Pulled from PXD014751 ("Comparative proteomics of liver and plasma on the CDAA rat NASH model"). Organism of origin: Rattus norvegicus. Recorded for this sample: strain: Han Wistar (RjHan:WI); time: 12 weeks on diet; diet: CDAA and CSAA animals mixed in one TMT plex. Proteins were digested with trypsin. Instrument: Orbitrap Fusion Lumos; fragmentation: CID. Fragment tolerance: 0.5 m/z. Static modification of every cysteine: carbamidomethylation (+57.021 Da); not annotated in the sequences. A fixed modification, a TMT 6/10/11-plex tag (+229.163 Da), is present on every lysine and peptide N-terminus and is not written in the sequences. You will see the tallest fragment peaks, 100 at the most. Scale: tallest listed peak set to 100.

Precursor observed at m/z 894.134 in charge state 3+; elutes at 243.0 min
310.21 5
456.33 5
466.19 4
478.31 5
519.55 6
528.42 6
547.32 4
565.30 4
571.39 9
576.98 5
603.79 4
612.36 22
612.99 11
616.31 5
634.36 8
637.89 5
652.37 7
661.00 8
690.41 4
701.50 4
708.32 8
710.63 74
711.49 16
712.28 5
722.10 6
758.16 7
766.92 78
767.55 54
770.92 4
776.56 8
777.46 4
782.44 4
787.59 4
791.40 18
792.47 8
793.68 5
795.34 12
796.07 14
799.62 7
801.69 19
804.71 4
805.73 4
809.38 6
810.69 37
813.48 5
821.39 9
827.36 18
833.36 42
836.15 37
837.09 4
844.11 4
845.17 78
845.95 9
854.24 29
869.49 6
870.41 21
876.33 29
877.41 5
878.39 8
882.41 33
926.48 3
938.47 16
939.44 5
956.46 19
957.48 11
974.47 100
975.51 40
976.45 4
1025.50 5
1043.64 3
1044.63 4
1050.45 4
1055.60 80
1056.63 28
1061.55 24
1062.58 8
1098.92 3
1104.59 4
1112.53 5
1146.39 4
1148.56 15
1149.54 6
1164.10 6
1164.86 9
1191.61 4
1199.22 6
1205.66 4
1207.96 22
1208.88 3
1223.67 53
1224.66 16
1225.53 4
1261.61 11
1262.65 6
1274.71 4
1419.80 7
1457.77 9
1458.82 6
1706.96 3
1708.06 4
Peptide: ILDPNSGEPAPVLSSPPPTDLSTF
Reliability: high, 99%
Modified residues: only the fixed ones | Elemental formula: C118[13C]4H191N26[15N]O40 | Share of listed intensity explained: 59% | Bonds covered: 13 of 23 | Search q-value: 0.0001 | From protein: Ran GTPase-activating protein 1 (Rangap1, A0A0G2K5R3) | Residues: 461-484 | Protein's organism: Rattus norvegicus | Measured neutral mass: 2679.380 Da | Peptide ends: one end was not made by the enzyme | Order not shown by the fragments: I1-L2, P4-N5, P9-A10, P11-V12, P16-L21, T23-F24
Fragment matches: 974.47 is y9, 1061.55 is y10, 1148.56 is y11, 1261.61 is y12, 1457.77 is y14, 456.33 is b2, 571.39 is b3, 782.44 is b5, 869.49 is b6, 926.48 is b7, 1055.60 is b8, 1223.67 is b10, 612.36 is b10²⁺, 1419.80 is b12, 710.63 is b12²⁺, 766.92 is b13²⁺, 810.69 is b14²⁺, 1706.96 is b15, 854.24 is b15²⁺, 1164.10 is b21²⁺, 1207.96 is b22²⁺, 956.46 is y9-H2O, 1205.66 is b10-H2O, 801.69 is b14-H2O²⁺, 845.17 is b15-H2O²⁺, 957.48 is y9-H2O 13C, 975.51 is y9 13C, 1056.63 is b8 13C, 1062.58 is y10 13C, 1149.54 is y11 13C, 1224.66 is b10 13C, 1262.65 is y12 13C, 1458.82 is y14 13C, 1708.06 is b15 13C